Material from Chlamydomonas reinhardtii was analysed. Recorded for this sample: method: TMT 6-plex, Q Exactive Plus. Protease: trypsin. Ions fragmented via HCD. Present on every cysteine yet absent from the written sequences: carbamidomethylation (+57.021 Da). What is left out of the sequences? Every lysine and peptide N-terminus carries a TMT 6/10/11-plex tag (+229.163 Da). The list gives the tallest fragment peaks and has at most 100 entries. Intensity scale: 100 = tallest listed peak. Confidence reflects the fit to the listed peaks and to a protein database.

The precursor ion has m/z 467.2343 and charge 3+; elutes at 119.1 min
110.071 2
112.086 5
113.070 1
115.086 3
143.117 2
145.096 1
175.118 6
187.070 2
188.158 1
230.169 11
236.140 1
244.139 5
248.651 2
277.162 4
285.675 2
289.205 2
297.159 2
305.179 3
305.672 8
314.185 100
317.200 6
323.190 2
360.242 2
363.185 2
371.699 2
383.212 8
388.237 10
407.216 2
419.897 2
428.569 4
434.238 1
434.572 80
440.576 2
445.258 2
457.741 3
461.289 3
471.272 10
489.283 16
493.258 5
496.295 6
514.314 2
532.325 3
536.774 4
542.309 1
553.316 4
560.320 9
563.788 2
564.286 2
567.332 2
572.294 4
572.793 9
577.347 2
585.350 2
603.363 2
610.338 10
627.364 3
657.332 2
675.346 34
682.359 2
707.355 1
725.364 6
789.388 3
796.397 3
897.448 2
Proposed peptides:
1) SATADGGLRS[+79.9663]R, 99%
Mods: phosphorylation on S10
Mass error: -0.6 ppm
Explained intensity: 73%
Cleavages seen: 7 of 10
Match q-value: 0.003
Protein: EF-hand domain-containing protein (CHLRE_12g545500v5, A0A2K3D6K7)
Species: Chlamydomonas reinhardtii
Observed mass: 1398.681 Da
Order not fixed by the main ion series: L8-S10
Peaks accounted for: y6-H3PO4++ at 314.19, precursor-H3PO4+++ at 434.57, b5+ at 675.35, b3+ at 489.28, whole tag at 230.17, b2+ at 388.24, b3-H2O+ at 471.27, b4+ at 560.32, b1+ at 317.20, y1+ at 175.12, imm(R-NH3) at 112.09, y2-H3PO4+ at 244.14, y10-H3PO4++ at 493.26, y6-H3PO4+ at 627.36, b7+ at 789.39, y9-H3PO4++ at 457.74, a3+ at 461.29, a4+ at 532.33, a2+ at 360.24, y8-H3PO4++ at 407.22, b5-H2O+ at 657.33, int(AD) at 187.07, y5-H3PO4++ at 285.68, a1+ at 289.21, y7-H3PO4++ at 371.70, b4-H2O+ at 542.31